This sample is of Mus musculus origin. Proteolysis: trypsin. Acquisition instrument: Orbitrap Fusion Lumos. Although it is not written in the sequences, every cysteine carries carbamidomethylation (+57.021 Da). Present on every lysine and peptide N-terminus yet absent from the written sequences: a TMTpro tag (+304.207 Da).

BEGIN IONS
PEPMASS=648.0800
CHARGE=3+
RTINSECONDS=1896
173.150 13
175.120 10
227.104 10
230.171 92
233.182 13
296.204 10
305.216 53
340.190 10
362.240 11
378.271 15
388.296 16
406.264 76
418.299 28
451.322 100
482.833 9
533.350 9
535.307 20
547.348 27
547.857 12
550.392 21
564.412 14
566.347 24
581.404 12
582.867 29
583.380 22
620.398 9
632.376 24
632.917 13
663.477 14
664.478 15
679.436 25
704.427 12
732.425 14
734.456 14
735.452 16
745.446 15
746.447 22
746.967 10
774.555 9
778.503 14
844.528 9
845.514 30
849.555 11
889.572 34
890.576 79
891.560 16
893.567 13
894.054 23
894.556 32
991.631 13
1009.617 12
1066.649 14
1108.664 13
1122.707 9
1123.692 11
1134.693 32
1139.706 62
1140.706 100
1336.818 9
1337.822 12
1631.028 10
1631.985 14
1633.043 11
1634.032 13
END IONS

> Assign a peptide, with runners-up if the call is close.
KVQEAVLDK 0.99

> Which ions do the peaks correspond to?
305.216 [intact tag], 451.322 [y1], 482.833 [b3^2], 547.348 [b4^2], 566.347 [y2], 582.867 [b5^2], 679.436 [y3], 746.447 [b8^2], 778.503 [y4]

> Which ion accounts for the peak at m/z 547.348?
The ion b4^2 gives the peak at m/z 547.348; it corresponds to the first 4 residues (KVQE), charge 2+.

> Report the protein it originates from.
Golgi phosphoprotein 3 (Golph3, Q9CRA5), residues 216 to 224.

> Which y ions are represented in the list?
y1, y2, y3 and y4.